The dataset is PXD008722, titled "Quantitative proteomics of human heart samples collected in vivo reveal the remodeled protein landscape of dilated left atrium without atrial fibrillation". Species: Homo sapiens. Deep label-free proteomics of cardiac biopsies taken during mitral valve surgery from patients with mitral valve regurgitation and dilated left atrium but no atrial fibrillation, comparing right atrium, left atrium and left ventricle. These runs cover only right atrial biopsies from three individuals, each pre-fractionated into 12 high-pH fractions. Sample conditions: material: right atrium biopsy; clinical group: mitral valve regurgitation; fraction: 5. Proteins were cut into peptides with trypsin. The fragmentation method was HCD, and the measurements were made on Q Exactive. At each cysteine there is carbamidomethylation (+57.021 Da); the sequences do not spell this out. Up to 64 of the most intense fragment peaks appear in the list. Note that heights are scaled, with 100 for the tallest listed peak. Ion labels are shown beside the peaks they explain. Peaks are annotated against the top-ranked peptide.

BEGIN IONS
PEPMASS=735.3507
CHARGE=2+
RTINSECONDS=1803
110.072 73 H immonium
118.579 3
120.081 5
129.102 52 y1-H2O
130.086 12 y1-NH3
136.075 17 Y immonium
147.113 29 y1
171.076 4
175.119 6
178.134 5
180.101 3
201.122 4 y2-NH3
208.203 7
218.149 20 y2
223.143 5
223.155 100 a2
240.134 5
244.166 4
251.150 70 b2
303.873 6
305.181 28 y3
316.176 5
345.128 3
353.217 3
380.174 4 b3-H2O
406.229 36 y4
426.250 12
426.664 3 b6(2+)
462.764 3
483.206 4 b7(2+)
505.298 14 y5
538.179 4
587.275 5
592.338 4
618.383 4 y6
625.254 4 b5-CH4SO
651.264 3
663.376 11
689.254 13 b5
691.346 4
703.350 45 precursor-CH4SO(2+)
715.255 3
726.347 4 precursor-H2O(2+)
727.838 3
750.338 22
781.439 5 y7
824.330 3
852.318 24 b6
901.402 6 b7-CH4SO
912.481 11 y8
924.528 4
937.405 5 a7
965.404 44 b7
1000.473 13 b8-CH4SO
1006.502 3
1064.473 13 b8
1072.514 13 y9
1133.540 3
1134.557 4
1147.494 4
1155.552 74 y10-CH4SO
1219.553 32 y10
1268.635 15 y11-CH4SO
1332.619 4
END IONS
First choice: HIM(+15.99)CMYLVTSAK (prob. 99%)
Theoretical neutral mass: 1468.6877 Da | Precursor mass error: -0.6 ppm | Share of listed intensity explained: 83% | Residues the ladder does not order: H1-I2